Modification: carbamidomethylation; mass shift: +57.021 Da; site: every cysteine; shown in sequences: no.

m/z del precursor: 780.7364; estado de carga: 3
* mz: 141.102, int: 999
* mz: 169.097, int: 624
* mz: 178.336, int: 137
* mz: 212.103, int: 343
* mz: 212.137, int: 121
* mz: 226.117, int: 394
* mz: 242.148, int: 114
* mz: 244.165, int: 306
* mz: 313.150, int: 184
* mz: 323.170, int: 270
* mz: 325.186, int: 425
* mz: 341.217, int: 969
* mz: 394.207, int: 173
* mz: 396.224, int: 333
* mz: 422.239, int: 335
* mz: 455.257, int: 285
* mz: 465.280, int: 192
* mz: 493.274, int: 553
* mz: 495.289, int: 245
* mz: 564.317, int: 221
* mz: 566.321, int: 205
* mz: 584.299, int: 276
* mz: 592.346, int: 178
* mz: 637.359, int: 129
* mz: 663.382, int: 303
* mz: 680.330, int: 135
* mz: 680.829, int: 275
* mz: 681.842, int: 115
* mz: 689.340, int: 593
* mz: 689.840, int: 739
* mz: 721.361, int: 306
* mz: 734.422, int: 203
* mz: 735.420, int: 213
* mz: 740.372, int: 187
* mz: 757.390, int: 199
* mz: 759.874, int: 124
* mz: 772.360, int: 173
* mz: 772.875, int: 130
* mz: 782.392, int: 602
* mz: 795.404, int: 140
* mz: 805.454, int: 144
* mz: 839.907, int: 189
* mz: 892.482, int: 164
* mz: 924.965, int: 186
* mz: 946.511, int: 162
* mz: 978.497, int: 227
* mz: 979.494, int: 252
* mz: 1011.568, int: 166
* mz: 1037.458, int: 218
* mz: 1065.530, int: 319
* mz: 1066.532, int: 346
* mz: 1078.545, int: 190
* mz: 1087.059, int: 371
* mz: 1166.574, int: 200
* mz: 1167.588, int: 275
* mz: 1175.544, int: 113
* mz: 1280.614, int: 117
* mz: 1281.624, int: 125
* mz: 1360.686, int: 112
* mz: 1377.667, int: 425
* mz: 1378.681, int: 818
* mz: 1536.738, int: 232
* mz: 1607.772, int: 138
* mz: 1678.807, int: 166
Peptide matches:
1. APPQVAVAAGTPNTSGSIHENPPK - 99%
Precursor error: +0.2 ppm
Matched intensity: 67%
Bond coverage: 17 of 23
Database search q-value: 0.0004
Protein match: IQ domain-containing protein N (IQCN, Q9H0B3)
Precursor neutral mass: 2339.187 Da
Peaks accounted for:
ion	m/z
a2	141.102
b2	169.097
internal-PN	212.103
internal-PQ	226.117
internal-AVA	242.148
y2	244.165
internal-TPN	313.150
internal-PPQ	323.170
internal-PQV	325.186
y3	341.217
b4	394.207
internal-PQVA	396.224
internal-PPQV	422.239
y4	455.257
a5	465.280
b5	493.274
internal-PQVAV	495.289
b6	564.317
y5	584.299
internal-PPQVAV	592.346
b7	663.382
y13-H2O++	680.330
y13-NH3++	680.829
y13++	689.340
y13++ iso1	689.840
y6	721.361
b8	734.422
b9	805.454
y9	978.497
y9 iso1	979.494
y10	1065.530
y10 iso1	1066.532
y11	1166.574
y12	1280.614
y12 iso1	1281.624
y13	1377.667

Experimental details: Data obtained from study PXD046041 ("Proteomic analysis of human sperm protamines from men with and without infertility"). In terms of species, the sample is from Homo sapiens. Experimental condition: material: sperm; extract: acid-extracted protamines, gel bands of protamine 1 and 2. For digestion, trypsin was used. Spectra from Orbitrap Fusion Lumos.